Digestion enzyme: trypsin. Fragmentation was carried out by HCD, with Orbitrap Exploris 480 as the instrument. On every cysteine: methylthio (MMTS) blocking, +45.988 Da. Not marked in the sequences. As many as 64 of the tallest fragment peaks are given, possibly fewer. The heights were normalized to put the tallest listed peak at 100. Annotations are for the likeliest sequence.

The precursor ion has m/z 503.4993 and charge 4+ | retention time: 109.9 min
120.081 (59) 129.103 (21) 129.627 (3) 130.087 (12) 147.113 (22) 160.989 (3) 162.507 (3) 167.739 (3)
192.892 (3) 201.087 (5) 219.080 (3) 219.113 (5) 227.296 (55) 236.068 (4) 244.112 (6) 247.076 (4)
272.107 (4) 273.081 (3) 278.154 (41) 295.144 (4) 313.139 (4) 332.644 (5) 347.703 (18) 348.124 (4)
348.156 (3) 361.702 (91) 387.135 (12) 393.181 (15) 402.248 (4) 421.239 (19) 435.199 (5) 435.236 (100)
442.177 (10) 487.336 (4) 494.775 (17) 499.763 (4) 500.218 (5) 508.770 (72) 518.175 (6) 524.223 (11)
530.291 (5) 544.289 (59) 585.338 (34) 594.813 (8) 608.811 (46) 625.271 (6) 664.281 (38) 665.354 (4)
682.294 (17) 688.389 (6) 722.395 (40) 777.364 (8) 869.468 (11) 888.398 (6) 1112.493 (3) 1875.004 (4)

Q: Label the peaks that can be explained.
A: 147.113 y1+; 278.154 y2+; 393.181 y3+; 524.223 y4+; 625.271 y5+; 313.139 y5++; 682.294 y6+; 585.338 b5+; 722.395 b6+; 361.702 b6++; 869.468 b7+; 435.236 b7++; 508.770 b8++; 544.289 b9++; 608.811 b10++; 665.354 b11++; 129.103 y1-H2O+; 130.087 y1-NH3+; 664.281 y6-H2O+; 332.644 y6-H2O++; 777.364 y7-H2O+; 499.763 b8-H2O++; 201.087 internal AE; 219.080 internal MD-CO; 219.113 internal FA; 247.076 internal MD; 295.144 internal FF; 348.124 internal TMD; 348.156 internal FAE; 120.081 imm. F

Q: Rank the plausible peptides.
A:
1) RSLLDHFFAELGTMDMK 99%

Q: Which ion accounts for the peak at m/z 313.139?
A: Ion: y5++. m/z: 313.139. Corresponds to the last 5 residues (TMDMK), charge 2+.

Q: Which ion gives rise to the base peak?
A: mz=435.236; ion=b7++; description=the first 7 residues (RSLLDHF), charge 2+

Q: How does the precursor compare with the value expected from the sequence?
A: The theoretical value, m/z 503.4999, yields a relative error of -1.1 ppm.

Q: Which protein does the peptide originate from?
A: Phragmoplastin DRP1A (DRP1A, P42697), residues 554 to 570; it is shared, with other genes numbering 1.